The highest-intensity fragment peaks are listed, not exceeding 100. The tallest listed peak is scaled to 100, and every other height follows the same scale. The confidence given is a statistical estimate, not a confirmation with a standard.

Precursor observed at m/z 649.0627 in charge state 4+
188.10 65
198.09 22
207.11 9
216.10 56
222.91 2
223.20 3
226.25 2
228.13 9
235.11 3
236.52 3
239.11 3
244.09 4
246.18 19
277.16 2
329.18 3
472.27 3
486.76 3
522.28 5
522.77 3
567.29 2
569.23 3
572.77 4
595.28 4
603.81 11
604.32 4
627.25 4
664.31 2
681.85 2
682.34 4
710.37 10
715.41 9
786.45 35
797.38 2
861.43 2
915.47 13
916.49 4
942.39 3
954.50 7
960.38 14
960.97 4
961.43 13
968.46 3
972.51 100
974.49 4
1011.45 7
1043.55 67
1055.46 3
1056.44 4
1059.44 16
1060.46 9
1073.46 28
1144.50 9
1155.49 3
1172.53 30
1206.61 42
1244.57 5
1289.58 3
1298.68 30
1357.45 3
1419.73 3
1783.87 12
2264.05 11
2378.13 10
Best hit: (cam)-SAINETHSNYGGVYAGEASRPEVK - 0.75
Precursor neutral mass: 2592.222 Da
Peak identities: 188.10 a2; 198.09 b2-H2O; 207.11 internal-YA-CO; 216.10 b2; 228.13 internal-IN; 235.11 internal-YA; 239.11 internal-TH; 244.09 internal-NE; 246.18 y2; 329.18 b3; 472.27 y4; 486.76 y9++; 522.28 y10++; 603.81 y11++; 681.85 y13++; 710.37 y14++; 715.41 y6; 786.45 y7; 915.47 y8; 954.50 y9-H2O; 960.97 y18++; 972.51 y9; 1011.45 b9; 1043.55 y10; 1206.61 y11; 1419.73 y14; 1783.87 y17; 2378.13 y22

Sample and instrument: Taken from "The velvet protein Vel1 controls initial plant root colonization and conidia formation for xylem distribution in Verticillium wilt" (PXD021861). The biological source of the sample is Verticillium dahliae JR2. Conditions of this sample: strain: JR2; material: mycelium; medium: potato dextrose medium; time: 72 h growth; extract: GFP-Trap affinity pull-down. The peptides result from digestion with trypsin. Measured on Q Exactive HF. Fragments with a clear isotope pattern were recalculated as singly charged ions.